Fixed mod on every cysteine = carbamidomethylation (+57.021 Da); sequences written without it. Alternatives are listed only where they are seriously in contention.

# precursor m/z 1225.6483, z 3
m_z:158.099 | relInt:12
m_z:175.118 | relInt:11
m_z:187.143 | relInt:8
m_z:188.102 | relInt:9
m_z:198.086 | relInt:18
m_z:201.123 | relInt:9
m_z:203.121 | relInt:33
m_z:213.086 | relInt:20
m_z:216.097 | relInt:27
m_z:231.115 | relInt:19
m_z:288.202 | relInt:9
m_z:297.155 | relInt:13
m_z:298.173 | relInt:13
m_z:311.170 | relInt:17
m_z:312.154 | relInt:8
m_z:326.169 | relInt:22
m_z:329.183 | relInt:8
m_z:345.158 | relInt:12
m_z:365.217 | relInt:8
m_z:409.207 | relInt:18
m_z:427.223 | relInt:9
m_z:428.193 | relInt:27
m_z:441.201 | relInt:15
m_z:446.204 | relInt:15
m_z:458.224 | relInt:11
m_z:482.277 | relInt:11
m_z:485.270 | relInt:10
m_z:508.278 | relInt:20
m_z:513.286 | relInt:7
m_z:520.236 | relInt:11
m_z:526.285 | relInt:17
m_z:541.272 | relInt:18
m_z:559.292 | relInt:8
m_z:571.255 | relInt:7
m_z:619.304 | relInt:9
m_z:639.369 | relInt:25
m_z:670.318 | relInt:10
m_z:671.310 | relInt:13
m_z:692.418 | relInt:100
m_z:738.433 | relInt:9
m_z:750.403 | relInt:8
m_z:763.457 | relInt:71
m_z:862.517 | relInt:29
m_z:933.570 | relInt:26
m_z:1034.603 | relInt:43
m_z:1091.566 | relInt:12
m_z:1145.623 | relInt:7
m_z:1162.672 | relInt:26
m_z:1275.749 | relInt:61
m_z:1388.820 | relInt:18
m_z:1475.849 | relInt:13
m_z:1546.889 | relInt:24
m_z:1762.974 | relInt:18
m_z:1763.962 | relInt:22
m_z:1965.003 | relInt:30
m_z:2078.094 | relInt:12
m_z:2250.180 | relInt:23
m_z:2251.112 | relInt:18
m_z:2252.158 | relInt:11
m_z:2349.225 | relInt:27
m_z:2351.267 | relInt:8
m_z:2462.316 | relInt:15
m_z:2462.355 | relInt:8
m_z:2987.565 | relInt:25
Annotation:
- y1 +R, 175.118
- y2 +L, 288.202
- y4 +GH, 482.277
- y6 +PL, 692.418
- y7 +A, 763.457
- y8 +V, 862.517
- y9 +A, 933.570
- y10 +T, 1034.603
- y11 +Q, 1162.672
- y12 +L, 1275.749
- y13 +I, 1388.820
- y14 +S, 1475.849
- y14++, 738.433
- y15 +A, 1546.889
- y17 +SE, 1762.974
- y19 +SD, 1965.003
- y20 +L, 2078.094
- y22 +GD, 2250.180
- y23 +V, 2349.225
- y24 +I, 2462.316
- y29, 2987.565
- b2 +MV, 231.115
- b3 +N, 345.158
- b4 +T, 446.204
- b5 +L, 559.292
- y11-NH3, 1145.623
- y34-NH3++, 1763.962
- b4-H2O, 428.193
- b5-H2O, 541.272
- b6-H2O, 670.318
- b6-NH3, 671.310
- a2, 203.121
- internal-NT-CO, 188.102
- internal-NT-H2O, 198.086
- internal-TV, 201.123
- internal-PD, 213.086
- internal-NT, 216.097
- internal-NTL-H2O, 311.170
- internal-PDI, 326.169
- internal-NTL, 329.183
- internal-NTLE, 458.224
- internal-PDITV, 526.285
- internal-PDITVI, 639.369
Top hit: MVNTLEPDITVIVGDLSDSEASILQTAVAPLGHLR
Posterior probability: 0.99
Monoisotopic mass: 3673.9237 Da
Matched intensity: 81%
Backbone bonds with an ion: 24 of 34
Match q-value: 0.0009
Protein match: Transmembrane protein with metallophosphoesterase domain (Tmppe, G3H2P2)
Residues: 232-266
Organism: Cricetulus griseus
Residues whose order the peaks leave open: M1-V2, P7-V11, G14-D15, S17-D18, S19-E20, P30-L31, G32-H33

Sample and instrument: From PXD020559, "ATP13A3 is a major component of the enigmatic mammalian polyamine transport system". Material from Cricetulus griseus was analysed. The sample: strain: CHO cells; material: cells; extract: membrane fraction. Protease: trypsin. The spectra were recorded on Q Exactive HF. The software merged each recognised isotope cluster into one peak at charge 1.